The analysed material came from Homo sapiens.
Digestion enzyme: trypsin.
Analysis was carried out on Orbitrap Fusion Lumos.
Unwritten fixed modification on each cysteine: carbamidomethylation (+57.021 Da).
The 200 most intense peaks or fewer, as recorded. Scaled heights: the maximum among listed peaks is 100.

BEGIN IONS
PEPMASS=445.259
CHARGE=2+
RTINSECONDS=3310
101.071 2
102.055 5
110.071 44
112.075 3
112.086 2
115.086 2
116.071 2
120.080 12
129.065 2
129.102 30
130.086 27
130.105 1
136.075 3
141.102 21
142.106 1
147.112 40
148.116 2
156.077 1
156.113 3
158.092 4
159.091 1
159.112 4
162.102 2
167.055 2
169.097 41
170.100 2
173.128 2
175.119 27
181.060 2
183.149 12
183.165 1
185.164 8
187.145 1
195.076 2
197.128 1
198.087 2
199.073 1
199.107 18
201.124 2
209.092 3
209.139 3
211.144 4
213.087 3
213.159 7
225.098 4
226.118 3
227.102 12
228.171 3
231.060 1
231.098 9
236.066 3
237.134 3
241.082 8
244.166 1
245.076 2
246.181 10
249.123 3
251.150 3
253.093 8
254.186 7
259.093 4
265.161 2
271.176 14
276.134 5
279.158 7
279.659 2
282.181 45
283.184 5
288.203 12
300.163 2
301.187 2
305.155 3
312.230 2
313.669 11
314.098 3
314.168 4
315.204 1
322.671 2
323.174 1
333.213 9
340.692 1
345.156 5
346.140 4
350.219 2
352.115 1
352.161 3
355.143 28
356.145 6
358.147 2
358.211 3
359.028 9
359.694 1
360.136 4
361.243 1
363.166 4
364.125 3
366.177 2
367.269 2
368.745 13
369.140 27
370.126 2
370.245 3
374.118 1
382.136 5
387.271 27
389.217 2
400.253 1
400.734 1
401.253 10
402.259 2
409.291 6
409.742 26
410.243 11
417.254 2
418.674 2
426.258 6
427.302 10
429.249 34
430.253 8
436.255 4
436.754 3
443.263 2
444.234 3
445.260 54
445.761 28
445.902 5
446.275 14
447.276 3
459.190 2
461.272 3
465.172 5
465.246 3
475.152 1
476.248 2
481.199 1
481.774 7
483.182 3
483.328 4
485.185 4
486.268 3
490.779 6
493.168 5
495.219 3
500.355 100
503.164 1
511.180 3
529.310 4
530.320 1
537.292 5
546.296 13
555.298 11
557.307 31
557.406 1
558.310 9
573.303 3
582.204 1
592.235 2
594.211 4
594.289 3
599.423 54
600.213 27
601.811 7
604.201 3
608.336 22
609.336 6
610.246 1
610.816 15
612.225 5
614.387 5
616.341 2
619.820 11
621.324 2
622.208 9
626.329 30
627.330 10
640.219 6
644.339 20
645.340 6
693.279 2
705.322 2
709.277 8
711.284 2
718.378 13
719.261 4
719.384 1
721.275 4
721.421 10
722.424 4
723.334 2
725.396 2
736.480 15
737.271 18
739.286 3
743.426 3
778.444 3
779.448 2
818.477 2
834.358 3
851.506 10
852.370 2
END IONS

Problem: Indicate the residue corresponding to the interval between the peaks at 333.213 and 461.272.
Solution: The gap equals 128.059 and corresponds to glutamine (Q), which has a residue mass of 128.059.

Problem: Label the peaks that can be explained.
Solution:
147.112  y1 +K
246.181  y2 +V
333.213  y3 +S
461.272  y4 +Q
608.336  y5 +F
721.421  y6 +L
169.097  b2 +PA
282.181  b3 +L
429.249  b4 +F
557.307  b5 +Q
644.339  b6 +S
129.102  y1-H2O
130.086  y1-NH3
228.171  y2-H2O
315.204  y3-H2O
443.263  y4-H2O
626.329  b6-H2O
725.396  b7-H2O
141.102  a2
254.186  a3
401.253  a4
529.310  a5
616.341  a6
436.255  precursor-H2O^2+
445.260  precursor^2+
345.156  internal FQS-H2O
363.166  internal FQS
389.217  internal LFQ
476.248  internal LFQS
101.071  immonium Q
120.080  immonium F
130.105  y1-H2O isotope
142.106  a2 isotope
148.116  y1 isotope
170.100  b2 isotope
283.184  b3 isotope
402.259  a4 isotope
430.253  b4 isotope
436.754  precursor-H2O^2+ isotope
445.761  precursor^2+ isotope
558.310  b5 isotope
609.336  y5 isotope
627.330  b6-H2O isotope
645.340  b6 isotope
722.424  y6 isotope

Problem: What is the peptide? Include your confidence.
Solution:
  PALFQSVK (very high)

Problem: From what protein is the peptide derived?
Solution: Phosphatidylinositol transfer protein beta isoform (PITPNB, P48739), residues 160 to 167.

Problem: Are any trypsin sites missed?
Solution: No missed cleavages.

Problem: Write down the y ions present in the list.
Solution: y1, y2, y3, y4, y5 and y6.

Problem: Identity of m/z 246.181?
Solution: The peak at m/z 246.181 is y2: the last 2 residues (VK), charge 1+.